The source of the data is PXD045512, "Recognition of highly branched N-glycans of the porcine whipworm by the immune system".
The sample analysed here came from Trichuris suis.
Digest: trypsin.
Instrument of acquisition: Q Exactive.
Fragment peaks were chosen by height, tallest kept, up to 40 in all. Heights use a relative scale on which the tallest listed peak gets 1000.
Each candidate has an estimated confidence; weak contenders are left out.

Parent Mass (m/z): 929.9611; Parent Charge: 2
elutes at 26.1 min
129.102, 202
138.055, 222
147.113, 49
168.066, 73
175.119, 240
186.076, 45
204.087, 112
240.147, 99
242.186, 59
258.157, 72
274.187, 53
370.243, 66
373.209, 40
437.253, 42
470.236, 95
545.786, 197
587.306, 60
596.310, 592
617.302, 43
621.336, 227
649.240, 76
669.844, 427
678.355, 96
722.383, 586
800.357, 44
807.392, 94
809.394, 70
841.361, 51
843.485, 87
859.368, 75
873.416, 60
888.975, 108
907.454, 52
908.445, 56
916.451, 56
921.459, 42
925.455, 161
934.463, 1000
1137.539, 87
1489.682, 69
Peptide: LKQC[Trioxidation]FTRPDTPSYVR (90%)
PTMs: trioxidation on C4
Mass error: +1.8 ppm
Fragment annotation: 934.463 (y8), 596.310 (y10++), 722.383 (y6), 669.844 (y11++), 175.119 (y1), 621.336 (y5), 545.786 (y9++), 925.455 (b7), 240.147 (TR-H2O internal), 470.236 (TRPD internal), 1137.539 (b9), 258.157 (TR internal), 1489.682 (y12), 370.243 (b3), 587.306 (y10-H2O++), 873.416 (y14++), 242.186 (b2), 916.451 (y8-H2O), 274.187 (y2), 907.454 (b7-H2O), 800.357 (y13-H2O++), 437.253 (y3)